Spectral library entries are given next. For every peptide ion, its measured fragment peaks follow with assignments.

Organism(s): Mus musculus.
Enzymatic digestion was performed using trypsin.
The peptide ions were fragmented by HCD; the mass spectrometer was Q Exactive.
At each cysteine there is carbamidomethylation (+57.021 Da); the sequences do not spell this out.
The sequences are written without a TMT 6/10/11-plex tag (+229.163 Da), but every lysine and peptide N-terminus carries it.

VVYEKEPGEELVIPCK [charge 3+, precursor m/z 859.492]
110.072:0.04
120.081:0.02
173.150:0.03
175.119:0.04
175.156:0.02
176.160:0.04
186.153:0.03
188.159:0.06
229.166:0.02
230.170:0.76 tag ion
248.180:0.02
258.091:0.04 internal-PC
284.124:0.04 internal-EPG
293.184:0.06
301.243:0.17 a1
313.243:0.02
317.183:0.06 y3^2
329.238:0.29 b1
376.275:0.33 y1
400.312:0.02 a2
413.166:0.06 internal-EPGE
428.307:0.16 b2
475.233:0.02
476.232:0.06
478.241:0.04
487.307:0.03 internal-EK
525.342:0.03
526.250:0.04 internal-PGEEL
536.306:0.12 y2
539.339:0.06 b5^2
542.349:0.03
574.302:0.02
589.863:0.10
603.860:0.22 b6^2
625.318:0.03 internal-PGEELV
632.358:0.03
633.358:1.00 y3
673.858:0.03
680.896:0.04 b8^2
692.417:0.02 a4
720.412:0.07 b4
731.421:0.04
745.418:0.13 b9^2
746.443:0.17 y4
749.440:0.02 internal-VYEK
779.413:0.02 internal-YEKE
795.942:0.08
809.438:0.03
809.940:0.39 b10^2
845.519:0.04
852.484:0.06
866.481:0.30 b11^2
878.481:0.03
902.019:0.03
916.016:0.13 b12^2
920.548:0.02
929.031:0.02 y12^2
958.596:0.02 y6
973.058:0.03
1049.586:0.04
1077.679:0.02 b5
1206.712:0.05 b6
1210.670:0.02
1370.755:0.02 y10
ID confidence: 99%

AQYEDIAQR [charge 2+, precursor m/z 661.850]
102.056:0.06 immonium E
110.072:0.08
112.087:0.06 immonium R-NH3
116.071:0.08
136.076:0.06 immonium Y
142.086:0.05
144.102:0.04
158.092:0.09 y1-NH3
158.118:0.30
173.150:0.09
175.119:0.44 y1
175.157:0.04
176.160:0.09
186.076:0.10
186.153:0.10
188.128:0.14
188.160:0.10
200.103:0.06
230.171:1.00 tag ion
247.197:0.04
248.181:0.09
268.141:0.05
273.213:0.15 a1
286.152:0.06 y2-NH3
301.208:0.20 b1
329.172:0.04
330.234:0.07
340.162:0.06
357.189:0.05 y3-NH3
358.229:0.13
373.196:0.04
374.215:0.05 y3
375.249:0.05
376.276:0.27
395.782:0.05
401.272:0.05 a2
429.266:0.18 b2
463.308:0.05
471.316:0.05
487.300:0.48 y4
530.765:0.06
564.336:0.04 a3
592.330:0.06 b3
601.359:0.04
602.327:0.07 y5
611.380:0.04
629.369:0.04
629.874:0.04
721.373:0.06 b4
764.413:0.02
836.399:0.47 b5
851.440:0.05
894.434:0.02 y7
949.481:0.11 b6
964.509:0.06
1020.521:0.05 b7
1094.534:0.02
1149.577:0.03
1150.554:0.04
1164.623:0.07
1165.555:0.04
1166.604:0.08
1167.565:0.07
1168.574:0.19
ID confidence: 99%

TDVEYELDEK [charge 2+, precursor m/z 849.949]
110.072:0.03
116.899:0.02
120.081:0.03
136.076:0.03 immonium Y
141.319:0.02
158.092:0.03
173.150:0.08
175.119:0.08
175.156:0.02
176.160:0.07
186.153:0.06
188.160:0.10
227.102:0.03
229.082:0.02
230.170:0.86 tag ion
248.180:0.02
277.086:0.02
282.144:0.02
287.192:0.03
303.223:0.10 a1
331.217:0.17 b1
348.244:0.02
374.261:0.06
376.276:0.31 y1
379.163:0.02
384.896:0.02
428.234:0.03 b2-H2O
436.232:0.07
446.245:1.00 b2
461.285:0.02
487.309:0.11 y2-H2O
505.318:0.73 y2
517.319:0.03 a3
545.312:0.20 b3
620.345:0.12 y3
646.362:0.07 a4
656.348:0.02 b4-H2O
674.356:0.32 b4
708.378:0.02
722.026:0.02
733.431:0.15 y4
809.422:0.03 a5
837.417:0.11 b5
840.940:0.02 prec-H2O^2
841.440:0.03 prec-NH3^2
862.472:0.08 y5
868.402:0.02
922.768:0.02
938.463:0.03 a6
966.462:0.23 b6
1025.533:0.09 y6
1079.540:0.02 b7
1080.548:0.03 b7 13C
1155.581:0.03
1176.562:0.02 b8-H2O
1187.515:0.02
1194.576:0.16 b8
1253.644:0.11 y8
1324.609:0.02
1368.671:0.03 y9
1541.746:0.08
1543.760:0.08
1544.762:0.10
1650.444:0.02
ID confidence: 99%